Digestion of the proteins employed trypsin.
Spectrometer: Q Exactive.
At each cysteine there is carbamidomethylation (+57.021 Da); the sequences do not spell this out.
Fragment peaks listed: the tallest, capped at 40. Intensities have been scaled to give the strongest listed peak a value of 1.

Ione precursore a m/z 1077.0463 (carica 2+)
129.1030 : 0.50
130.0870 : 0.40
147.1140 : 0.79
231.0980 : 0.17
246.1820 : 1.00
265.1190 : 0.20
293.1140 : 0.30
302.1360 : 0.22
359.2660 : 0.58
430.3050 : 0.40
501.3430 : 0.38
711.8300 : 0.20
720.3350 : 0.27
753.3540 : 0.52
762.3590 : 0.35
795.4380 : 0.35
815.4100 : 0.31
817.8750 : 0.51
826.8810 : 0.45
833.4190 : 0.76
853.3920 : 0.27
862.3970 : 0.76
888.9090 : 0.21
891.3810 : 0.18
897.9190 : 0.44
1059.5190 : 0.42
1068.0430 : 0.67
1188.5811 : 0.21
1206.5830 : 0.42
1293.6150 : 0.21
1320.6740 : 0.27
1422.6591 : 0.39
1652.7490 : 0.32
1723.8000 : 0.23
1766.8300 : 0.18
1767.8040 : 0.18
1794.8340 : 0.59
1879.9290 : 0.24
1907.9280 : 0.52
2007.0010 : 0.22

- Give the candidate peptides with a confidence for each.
    EYVGDRLPEFSETEAALVK (99%)

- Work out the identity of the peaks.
  129.1030 y1-H2O
130.0870 y1-NH3
147.1140 y1
231.0980 ET internal
246.1820 y2
265.1190 a2
293.1140 b2
302.1360 TEA internal
359.2660 y3
430.3050 y4
501.3430 y5
711.8300 b12 2+
720.3350 b6
753.3540 b13-H2O 2+
762.3590 b13 2+
795.4380 y14 2+
815.4100 b7-H2O
817.8750 b14-H2O 2+
826.8810 b14 2+
833.4190 b7
853.3920 b15-H2O 2+
862.3970 b15 2+
888.9090 b16-H2O 2+
897.9190 b16 2+
1059.5190 b9
1068.0430 parent-H2O 2+
1188.5811 b10-H2O
1206.5830 b10
1293.6150 b11
1320.6740 y12
1422.6591 b12
1652.7490 b14
1723.8000 b15
1766.8300 a16
1794.8340 b16
1879.9290 a17
1907.9280 b17
2007.0010 b18